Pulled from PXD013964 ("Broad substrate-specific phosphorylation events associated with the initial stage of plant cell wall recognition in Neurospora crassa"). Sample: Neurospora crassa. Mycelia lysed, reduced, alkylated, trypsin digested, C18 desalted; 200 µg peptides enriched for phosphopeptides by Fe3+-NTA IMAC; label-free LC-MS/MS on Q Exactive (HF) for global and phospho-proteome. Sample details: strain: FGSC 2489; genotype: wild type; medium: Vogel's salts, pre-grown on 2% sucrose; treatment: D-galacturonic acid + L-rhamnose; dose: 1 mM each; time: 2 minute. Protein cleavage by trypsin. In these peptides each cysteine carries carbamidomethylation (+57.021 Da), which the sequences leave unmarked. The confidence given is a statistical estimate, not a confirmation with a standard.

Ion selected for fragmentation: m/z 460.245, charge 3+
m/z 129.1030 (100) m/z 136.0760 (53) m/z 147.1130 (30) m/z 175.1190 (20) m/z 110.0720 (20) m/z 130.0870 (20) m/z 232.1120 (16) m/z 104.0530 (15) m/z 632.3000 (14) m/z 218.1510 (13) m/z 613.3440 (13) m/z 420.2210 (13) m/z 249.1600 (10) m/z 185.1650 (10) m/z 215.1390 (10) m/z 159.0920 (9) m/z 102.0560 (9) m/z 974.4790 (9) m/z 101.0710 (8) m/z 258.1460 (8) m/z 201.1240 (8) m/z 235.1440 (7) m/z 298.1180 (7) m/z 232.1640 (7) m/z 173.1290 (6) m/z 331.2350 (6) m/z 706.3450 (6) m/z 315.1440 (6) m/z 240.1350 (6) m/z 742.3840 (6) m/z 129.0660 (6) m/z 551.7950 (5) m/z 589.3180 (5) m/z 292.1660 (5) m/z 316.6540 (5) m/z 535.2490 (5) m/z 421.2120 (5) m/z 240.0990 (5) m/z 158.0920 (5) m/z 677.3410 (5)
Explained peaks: 147.1130 -> y1 +K | 218.1510 -> y2 +A | 331.2350 -> y3 +L | 589.3180 -> y5 +EE | 974.4790 -> y8 +EQQ | 551.7950 -> y9 2+ +K | 129.1030 -> y1-H2O | 130.0870 -> y1-NH3 | 201.1240 -> y2-NH3 | 249.1600 -> a2 | 421.2120 -> internal YKE | 101.0710 -> Q immonium | 102.0560 -> E immonium | 136.0760 -> Y immonium
Proposed peptide: LYKEQQEELAK
P(correct): 99%
Chemical formula: C61H99N15O21 | Calculated mass: 1377.7140 Da | Cleavages seen: 6 of 10 | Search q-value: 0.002 | Organism: Neurospora crassa | Observed mass: 1377.713 Da | Residues whose order the peaks leave open: L1-Y2, E4-Q6